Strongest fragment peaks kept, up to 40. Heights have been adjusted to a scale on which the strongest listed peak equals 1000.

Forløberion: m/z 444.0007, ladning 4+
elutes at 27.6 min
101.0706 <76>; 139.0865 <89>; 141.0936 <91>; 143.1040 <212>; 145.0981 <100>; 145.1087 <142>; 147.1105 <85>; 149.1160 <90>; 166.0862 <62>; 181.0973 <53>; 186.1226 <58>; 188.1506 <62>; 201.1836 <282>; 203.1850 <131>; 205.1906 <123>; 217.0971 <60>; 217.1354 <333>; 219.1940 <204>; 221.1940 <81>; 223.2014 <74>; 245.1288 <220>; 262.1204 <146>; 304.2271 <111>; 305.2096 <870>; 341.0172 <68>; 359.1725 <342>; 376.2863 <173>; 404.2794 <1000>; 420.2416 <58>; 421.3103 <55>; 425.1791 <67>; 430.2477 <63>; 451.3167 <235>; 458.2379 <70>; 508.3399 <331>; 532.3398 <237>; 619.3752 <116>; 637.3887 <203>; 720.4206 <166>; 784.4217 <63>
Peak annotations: y1+ +K(itraq8) 451.3167, y2+ +G 508.3399, y3+ +E 637.3887, y4+ +M(ox) 784.4217, b1+ +(itraq8)-V 404.2794, b2+ +Q 532.3398, y3-H2O+ 619.3752, y4-CH4SO+ 720.4206, a1+ 376.2863, PFN internal 359.1725, PFNV internal 458.2379, immonium Q 101.0706
Peptide: (itraq8)-VQPFNVM(ox)EGK(itraq8) (prob. 0.99)
Mods: an iTRAQ 8-plex tag on the N-terminus, oxidation on M7 and an iTRAQ 8-plex tag on K10 | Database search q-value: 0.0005 | Taxon: Felis catus | Precursor neutral mass: 1771.974 Da

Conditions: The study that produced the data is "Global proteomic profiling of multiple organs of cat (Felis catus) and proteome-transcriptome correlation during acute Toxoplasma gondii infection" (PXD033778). The analysed material came from Felis catus. The sample: time: 7 days post-infection. Enzyme used for proteolysis: trypsin. MS/MS acquired on TripleTOF 5600.